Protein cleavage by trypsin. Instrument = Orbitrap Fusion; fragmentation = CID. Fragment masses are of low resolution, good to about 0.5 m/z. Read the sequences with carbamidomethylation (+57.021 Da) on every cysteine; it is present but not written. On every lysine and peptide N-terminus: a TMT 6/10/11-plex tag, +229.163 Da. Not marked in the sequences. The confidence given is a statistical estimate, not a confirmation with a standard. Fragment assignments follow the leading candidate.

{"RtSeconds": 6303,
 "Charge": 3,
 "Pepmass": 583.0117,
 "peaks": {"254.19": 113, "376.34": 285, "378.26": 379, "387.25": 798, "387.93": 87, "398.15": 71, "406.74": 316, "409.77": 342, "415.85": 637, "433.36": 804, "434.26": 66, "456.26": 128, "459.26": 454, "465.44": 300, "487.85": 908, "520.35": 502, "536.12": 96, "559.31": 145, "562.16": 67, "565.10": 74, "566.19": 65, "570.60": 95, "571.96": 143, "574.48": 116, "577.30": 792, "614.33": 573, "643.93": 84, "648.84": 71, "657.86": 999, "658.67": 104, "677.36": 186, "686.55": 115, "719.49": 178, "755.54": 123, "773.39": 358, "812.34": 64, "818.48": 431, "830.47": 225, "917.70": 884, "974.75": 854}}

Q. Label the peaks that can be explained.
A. 376.34 (y1) | 387.25 (y6++) | 415.85 (y7++) | 433.36 (y2) | 434.26 (y2 13C) | 456.26 (y8-H2O++) | 459.26 (a3 or b7++) | 465.44 (y8++) | 487.85 (b8++) | 520.35 (y3) | 536.12 (b9++) | 559.31 (y4-H2O) | 614.33 (b11++) | 648.84 (b12-H2O++) | 657.86 (b12++) | 677.36 (b13-H2O++) | 686.55 (b13++) | 719.49 (b5) | 755.54 (y6-H2O) | 773.39 (y6) | 818.48 (b6) | 830.47 (y7) | 917.70 (b7) | 974.75 (b8)

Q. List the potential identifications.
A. GSLTMVVGPVGSGK
Confidence in the match: very high
Lower-ranked matches: none in contention

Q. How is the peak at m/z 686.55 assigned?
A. The ion observed at m/z 686.55 is b13++. It represents the first 13 residues (GSLTMVVGPVGSG), charge 2+.